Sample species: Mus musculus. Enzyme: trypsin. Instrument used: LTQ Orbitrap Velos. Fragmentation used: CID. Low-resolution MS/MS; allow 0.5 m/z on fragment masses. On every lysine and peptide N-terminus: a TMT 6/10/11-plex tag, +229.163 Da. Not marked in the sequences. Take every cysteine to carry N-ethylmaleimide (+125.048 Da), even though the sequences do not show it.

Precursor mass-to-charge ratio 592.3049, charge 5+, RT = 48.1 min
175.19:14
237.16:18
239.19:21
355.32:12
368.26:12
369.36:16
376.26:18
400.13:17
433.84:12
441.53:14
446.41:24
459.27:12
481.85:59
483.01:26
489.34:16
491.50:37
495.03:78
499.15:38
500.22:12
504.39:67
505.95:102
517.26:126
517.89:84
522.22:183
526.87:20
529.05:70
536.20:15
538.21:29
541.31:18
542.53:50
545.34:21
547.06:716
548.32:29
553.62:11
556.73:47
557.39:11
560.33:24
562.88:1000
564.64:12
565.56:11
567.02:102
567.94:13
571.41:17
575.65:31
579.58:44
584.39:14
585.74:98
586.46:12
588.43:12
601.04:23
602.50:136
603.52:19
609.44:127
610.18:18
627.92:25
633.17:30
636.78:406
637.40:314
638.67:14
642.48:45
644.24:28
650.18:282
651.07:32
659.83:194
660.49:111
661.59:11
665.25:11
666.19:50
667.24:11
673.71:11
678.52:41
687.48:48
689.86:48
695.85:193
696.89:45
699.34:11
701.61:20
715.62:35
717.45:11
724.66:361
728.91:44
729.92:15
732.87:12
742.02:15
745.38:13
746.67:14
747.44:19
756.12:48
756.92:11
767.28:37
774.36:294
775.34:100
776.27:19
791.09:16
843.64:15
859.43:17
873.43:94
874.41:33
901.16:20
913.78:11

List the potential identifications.
ATGEADVHFDTHEDAVAAMLKDR
Estimated confidence: 0.99
Alternatives: none close

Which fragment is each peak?
517.26 y(7)++ | 567.02 y(8)++ +V | 602.50 y(9)++ +A | 659.83 y(10)++ +D | 724.66 y(11)++ +E | 562.88 y(13)+++ +TH | 901.16 y(14)++ +D | 650.18 y(15)+++ +F | 695.85 y(16)+++ +H | 774.36 b(6) | 873.43 b(7) +V | 505.95 b(8)++ +H | 636.78 b(10)++ +FD | 687.48 b(11)++ +T | 585.74 b(14)+++ +HED | 609.44 b(15)+++ +A | 775.34 b(6) 13C | 874.41 b(7) 13C

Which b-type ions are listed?
b6, b7, b8, b10, b11, b14 and b15.

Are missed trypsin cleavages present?
1; cleavage was missed after K21.

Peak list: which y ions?
y7, y8, y9, y10, y11, y13, y14, y15 and y16.